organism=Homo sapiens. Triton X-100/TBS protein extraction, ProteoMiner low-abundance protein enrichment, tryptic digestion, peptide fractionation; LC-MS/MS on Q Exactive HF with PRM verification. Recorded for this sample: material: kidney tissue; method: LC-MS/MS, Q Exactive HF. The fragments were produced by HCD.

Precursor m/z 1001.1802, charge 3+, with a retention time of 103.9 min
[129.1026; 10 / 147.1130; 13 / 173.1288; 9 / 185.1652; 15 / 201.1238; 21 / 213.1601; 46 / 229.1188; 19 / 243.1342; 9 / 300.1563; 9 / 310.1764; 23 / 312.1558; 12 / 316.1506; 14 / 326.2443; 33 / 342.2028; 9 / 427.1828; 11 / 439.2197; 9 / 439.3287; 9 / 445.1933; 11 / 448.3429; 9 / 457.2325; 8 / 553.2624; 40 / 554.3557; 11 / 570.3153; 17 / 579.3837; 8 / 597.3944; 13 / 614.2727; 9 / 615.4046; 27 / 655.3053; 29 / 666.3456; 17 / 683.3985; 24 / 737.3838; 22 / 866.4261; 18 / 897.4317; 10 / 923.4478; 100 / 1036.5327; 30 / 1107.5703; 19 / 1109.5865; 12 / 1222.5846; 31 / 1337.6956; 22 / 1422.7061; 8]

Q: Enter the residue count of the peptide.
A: 27 residues in total.

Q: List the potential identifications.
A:
  VLILDEPTNNLDIESIDALGEAINEYK | 0.99

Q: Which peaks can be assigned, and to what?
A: 147.1130 y1, 310.1764 y2, 439.2197 y3, 553.2624 y4, 666.3456 y5, 737.3838 y6, 866.4261 y7, 923.4478 y8, 1036.5327 y9, 1107.5703 y10, 1422.7061 y13, 213.1601 b2, 326.2443 b3, 439.3287 b4, 554.3557 b5, 683.3985 b6, 1109.5865 b10, 1337.6956 b12, 129.1026 y1-H2O, 185.1652 a2, 173.1288 internal SI-CO, 201.1238 internal SI, 229.1188 internal LD, 243.1342 internal IE, 300.1563 internal IDA, 316.1506 internal SID, 342.2028 internal ILD, 445.1933 internal DIES, 655.3053 internal PTNNLD